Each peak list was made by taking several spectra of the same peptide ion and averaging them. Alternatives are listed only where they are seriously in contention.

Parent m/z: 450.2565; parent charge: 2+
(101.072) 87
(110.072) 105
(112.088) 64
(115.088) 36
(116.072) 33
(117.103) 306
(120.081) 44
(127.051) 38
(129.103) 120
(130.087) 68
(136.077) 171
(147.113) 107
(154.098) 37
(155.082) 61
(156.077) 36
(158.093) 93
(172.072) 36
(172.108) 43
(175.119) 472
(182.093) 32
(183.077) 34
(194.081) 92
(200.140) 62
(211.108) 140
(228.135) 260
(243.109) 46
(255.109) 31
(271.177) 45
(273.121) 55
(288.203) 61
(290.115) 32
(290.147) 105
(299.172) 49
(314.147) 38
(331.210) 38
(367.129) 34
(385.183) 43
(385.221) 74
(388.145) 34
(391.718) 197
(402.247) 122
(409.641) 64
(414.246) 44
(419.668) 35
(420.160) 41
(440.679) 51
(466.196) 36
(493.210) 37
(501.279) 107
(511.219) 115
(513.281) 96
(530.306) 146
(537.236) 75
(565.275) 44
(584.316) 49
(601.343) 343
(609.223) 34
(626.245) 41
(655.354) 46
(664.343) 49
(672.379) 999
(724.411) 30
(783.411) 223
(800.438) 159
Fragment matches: [(175.119, "y1"), (288.203, "y2"), (402.247, "y3"), (530.306, "y4"), (601.343, "y5"), (672.379, "y6"), (800.438, "y7"), (228.135, "b2"), (299.172, "b3"), (158.093, "y1-NH3"), (385.221, "y3-NH3"), (513.281, "y4-NH3"), (584.316, "y5-NH3"), (655.354, "y6-NH3"), (783.411, "y7-NH3"), (211.108, "b2-NH3"), (200.140, "a2"), (271.177, "a3"), (243.109, "int(QN)"), (314.147, "int(AQN)"), (385.183, "int(AAQN)"), (101.072, "immonium Q"), (112.088, "immonium R-NH3")]
Peptide call: VQAAQNLR (prob. 0.99)
Mods: none | Explained intensity: 58% | Cleavages seen: 7 of 7 | Order not fixed by the main ion series: none

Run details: Taxon: Escherichia coli. The technique used to fragment the peptides was HCD.